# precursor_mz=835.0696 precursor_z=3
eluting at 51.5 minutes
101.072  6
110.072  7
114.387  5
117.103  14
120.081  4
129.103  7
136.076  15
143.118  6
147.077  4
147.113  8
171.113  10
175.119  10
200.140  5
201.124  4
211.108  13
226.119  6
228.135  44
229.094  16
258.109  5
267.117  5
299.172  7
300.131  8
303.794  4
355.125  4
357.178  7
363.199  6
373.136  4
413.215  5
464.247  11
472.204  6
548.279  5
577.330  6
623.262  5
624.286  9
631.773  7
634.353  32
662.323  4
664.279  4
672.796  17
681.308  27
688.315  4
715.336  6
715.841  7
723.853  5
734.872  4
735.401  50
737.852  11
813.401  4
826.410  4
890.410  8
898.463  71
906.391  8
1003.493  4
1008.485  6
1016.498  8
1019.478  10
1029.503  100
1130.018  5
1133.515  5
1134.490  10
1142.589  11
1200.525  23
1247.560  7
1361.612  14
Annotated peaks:
175.119: y1
363.199: y3
464.247: y4
577.330: y5
634.353: y6
735.401: y7
898.463: y8
1029.503: y9
1142.589: y10
1016.498: y18^2
228.135: b2
357.178: b3
472.204: b4
906.391: b8
1019.478: b9
1133.515: b10
1247.560: b11
624.286: b11^2
1361.612: b12
681.308: b12^2
737.852: b13^2
826.410: y15-NH3^2
1130.018: y20-NH3^2
211.108: b2-NH3
672.796: b12-NH3^2
200.140: a2
143.118: int. GL-CO
171.113: int. GL
229.094: int. NN
258.109: int. QE
299.172: int. ALN
355.125: int. QED-H2O
373.136: int. QED
413.215: int. ALNN
548.279: int. PEHAL
662.323: int. PEHALN
101.072: immonium Q
110.072: immonium H
136.076: immonium Y
What it could be:
1. VQEDPEHALNNNIMYTGLTTSR	very high
Mods: none | Elemental formula: C105H167N31O38S | Calculated mass: 2502.1809 Da | Cleavages seen: 16 of 21 | Protein match: RNA-binding protein Nova-1-like isoform X1 (LOC116301726, A0A6P8IIV0) | Observed mass: 2502.187 Da

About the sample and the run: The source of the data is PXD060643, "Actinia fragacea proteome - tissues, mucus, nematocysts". Taxon: Actinia fragacea. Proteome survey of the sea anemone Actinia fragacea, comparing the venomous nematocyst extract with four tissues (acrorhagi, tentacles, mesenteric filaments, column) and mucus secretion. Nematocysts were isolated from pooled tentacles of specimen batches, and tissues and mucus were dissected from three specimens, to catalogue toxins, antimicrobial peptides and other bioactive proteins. Sample details: extract: SDT buffer protein extract, trypsin digest. The sample was digested using trypsin. Recorded with HCD fragmentation (instrument: Q Exactive HF).